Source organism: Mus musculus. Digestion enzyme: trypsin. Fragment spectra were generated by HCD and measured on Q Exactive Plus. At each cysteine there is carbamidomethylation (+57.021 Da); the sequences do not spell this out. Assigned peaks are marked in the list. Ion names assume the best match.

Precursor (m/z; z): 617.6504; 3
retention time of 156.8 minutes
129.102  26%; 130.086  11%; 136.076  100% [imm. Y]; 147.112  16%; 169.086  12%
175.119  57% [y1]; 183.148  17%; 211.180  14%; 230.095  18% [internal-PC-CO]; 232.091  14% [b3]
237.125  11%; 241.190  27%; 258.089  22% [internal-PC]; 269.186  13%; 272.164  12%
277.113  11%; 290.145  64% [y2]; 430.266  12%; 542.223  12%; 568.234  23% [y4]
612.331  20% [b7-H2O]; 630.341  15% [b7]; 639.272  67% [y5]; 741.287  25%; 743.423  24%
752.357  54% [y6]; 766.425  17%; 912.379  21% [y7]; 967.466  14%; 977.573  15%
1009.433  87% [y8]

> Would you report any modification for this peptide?
Modifications to report: none.

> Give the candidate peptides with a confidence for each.
SSGILTAVLPCLAYDDR
Estimated confidence: confident